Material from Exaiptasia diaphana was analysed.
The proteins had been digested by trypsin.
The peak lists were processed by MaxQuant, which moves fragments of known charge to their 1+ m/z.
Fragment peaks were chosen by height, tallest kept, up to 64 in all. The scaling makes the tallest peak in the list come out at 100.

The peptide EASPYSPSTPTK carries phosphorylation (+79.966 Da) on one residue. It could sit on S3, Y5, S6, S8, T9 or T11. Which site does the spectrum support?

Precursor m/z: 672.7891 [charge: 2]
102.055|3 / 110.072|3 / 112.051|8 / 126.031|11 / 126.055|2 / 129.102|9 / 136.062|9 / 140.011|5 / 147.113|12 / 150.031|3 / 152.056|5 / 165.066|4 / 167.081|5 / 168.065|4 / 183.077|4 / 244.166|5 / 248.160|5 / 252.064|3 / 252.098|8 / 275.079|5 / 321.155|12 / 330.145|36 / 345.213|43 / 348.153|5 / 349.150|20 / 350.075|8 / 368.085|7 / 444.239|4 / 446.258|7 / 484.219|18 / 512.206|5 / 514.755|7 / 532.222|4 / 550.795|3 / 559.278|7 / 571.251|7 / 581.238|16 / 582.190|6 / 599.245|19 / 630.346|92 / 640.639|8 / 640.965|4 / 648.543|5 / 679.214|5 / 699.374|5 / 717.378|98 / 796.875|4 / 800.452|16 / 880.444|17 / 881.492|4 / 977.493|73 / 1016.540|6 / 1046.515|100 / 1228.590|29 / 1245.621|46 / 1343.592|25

ion(s): b3 at 368.085, y8 at 880.444 and y9 at 977.493 | fits: S3 | does not fit: Y5. The observation of y7 at 717.378, y8 at 880.444 and y9 at 977.493 is consistent with S3 and inconsistent with S6. The site that agrees with y6 at 630.346, y7 at 717.378 and y9 at 977.493 is S3 and not S8. The peptide is EAS[Phospho]PYSPSTPTK, with the modification on S3.

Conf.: 0.99
Annotation: 102.055 = a1, 129.102 = y1-18, 147.113 = y1, 183.077 = b2-18, 248.160 = y2, 330.145 = int PYS-18, 345.213 = y3, 348.153 = int PYS, 350.075 = b3-18, 368.085 = b3, 446.258 = y4, 559.278 = y11-98^2, 630.346 = y6, 699.374 = y7-18, 717.378 = y7, 880.444 = y8, 977.493 = y9, 1046.515 = y10-98